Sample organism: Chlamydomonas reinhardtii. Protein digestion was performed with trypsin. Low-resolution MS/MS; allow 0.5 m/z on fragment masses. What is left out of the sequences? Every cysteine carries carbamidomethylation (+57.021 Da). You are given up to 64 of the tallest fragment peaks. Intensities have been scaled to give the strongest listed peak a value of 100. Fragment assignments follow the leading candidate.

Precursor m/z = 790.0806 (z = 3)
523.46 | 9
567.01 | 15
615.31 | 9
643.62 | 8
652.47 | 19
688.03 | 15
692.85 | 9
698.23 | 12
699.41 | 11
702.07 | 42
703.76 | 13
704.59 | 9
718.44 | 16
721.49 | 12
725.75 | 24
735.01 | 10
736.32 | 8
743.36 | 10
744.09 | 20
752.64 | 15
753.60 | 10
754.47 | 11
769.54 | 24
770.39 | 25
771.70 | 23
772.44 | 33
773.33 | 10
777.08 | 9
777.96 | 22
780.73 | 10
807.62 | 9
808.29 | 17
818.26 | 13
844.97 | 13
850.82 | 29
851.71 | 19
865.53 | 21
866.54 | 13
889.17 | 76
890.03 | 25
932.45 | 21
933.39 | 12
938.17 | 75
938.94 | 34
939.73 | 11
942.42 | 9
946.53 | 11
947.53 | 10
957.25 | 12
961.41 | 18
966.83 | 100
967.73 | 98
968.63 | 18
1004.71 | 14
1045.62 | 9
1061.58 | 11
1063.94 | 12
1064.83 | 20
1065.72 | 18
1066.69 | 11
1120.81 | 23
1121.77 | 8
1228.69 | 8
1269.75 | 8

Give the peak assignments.
718.44 [y6] | 865.53 [y7] | 966.83 [y8] | 1269.75 [y11] | 957.25 [y17^2] | 1120.81 [y20^2] | 652.47 [b12^2] | 702.07 [b13^2] | 752.64 [b14^2] | 1004.71 [b18^2] | 866.54 [y7 iso1]

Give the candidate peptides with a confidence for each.
KIVDDKGDDLGFVTFVEELTK
Probability: 99%

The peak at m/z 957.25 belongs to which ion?
m/z 957.25 is identified as y17^2, representing the last 17 residues (DKGDDLGFVTFVEELTK), charge 2+.

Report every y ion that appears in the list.
y6, y7, y8, y11, y17 and y20.

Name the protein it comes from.
L-amino acid oxidase catalytic subunit M[alpha] (LAO1, O04923), residues 146 to 166; number of other genes with the same peptide: 1.

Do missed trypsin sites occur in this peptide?
2: after K1 and K6.